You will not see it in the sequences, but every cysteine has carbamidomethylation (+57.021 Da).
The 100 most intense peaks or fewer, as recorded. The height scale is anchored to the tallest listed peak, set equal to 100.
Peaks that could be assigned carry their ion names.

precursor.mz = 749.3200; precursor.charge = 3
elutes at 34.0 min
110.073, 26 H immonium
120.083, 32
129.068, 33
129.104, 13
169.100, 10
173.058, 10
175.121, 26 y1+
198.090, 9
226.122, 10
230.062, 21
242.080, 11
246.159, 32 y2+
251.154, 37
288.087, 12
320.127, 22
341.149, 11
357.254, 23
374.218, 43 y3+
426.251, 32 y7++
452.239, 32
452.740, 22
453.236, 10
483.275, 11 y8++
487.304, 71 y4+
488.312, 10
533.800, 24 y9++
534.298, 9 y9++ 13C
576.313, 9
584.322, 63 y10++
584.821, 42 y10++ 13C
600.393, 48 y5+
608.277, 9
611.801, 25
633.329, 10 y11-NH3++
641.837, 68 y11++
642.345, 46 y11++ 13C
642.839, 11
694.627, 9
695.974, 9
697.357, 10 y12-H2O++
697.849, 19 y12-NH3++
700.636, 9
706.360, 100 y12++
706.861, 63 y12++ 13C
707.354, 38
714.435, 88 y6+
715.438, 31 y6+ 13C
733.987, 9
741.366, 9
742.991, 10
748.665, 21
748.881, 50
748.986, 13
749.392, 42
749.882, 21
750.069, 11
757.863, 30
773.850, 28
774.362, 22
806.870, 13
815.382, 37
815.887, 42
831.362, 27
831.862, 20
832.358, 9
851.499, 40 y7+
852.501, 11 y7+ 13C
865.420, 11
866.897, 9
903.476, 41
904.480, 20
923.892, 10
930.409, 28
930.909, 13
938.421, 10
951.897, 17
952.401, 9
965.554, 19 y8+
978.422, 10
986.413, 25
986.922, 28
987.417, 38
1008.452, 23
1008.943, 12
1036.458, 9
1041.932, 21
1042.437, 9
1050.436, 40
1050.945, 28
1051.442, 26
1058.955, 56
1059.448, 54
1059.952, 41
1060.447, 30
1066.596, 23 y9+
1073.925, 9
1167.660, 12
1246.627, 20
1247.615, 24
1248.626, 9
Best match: (+42.01)-CNGSVDCEDTTNHNILQAR [0.90]
Elemental formula: C87H140N30O36S2
Theoretical neutral mass: 2244.9488 Da
Mass error: -4.7 ppm
Explained intensity: 38%
Protein match: Zona pellucida-binding protein 2 (ZPBP2, Q6X784)
Neutral mass: 2244.938 Da

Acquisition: The specimen is from Homo sapiens. The method of fragmentation was HCD.